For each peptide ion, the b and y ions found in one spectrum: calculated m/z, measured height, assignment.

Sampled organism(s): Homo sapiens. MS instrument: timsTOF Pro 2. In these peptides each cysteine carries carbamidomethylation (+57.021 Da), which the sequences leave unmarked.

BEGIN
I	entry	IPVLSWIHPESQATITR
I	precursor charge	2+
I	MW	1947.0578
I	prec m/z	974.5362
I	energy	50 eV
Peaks
423.297: 38 b4 | 510.329: 28 b5 | 561.336: 38 y5 | 689.394: 44 y6 | 696.408: 44 b6
776.426: 32 y7 | 809.492: 100 b7 | 905.469: 35 y8 | 946.551: 43 b8 | 1002.521: 17 y9
1139.580: 68 y10 | 1252.664: 54 y11 | 1438.744: 35 y12
END

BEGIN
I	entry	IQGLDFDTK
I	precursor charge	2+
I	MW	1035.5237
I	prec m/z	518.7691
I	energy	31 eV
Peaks
299.171: 54 b3 | 363.187: 53 y3 | 510.256: 67 y4 | 625.283: 61 y5 | 738.367: 45 y6
795.388: 44 y7 | 923.447: 100 y8
END

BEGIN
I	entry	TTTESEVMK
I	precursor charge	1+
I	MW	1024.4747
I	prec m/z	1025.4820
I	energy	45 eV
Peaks
377.222: 56 y3 | 433.193: 82 b4 | 506.264: 68 y4 | 722.339: 100 y6 | 823.387: 34 y7
879.376: 64 b8
END

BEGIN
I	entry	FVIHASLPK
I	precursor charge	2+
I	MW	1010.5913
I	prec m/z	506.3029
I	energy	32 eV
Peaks
244.166: 60 y2 | 247.144: 51 b2 | 357.250: 64 y3 | 360.228: 70 b3 | 444.282: 52 y4
497.287: 39 b4 | 515.319: 52 y5 | 568.324: 30 b5 | 652.378: 39 y6 | 655.356: 63 b6
765.462: 100 y7
END

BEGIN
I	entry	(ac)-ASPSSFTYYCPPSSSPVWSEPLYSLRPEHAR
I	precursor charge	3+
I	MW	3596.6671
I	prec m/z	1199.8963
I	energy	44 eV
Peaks
383.215: 85 y3 | 619.272: 61 b6 | 720.320: 47 b7 | 870.944: 100 y14++ | 883.383: 30 b8
1148.079: 70 y20++ | 1196.606: 40 y21++ | 1206.477: 63 b10 | 1439.684: 65 y24++
END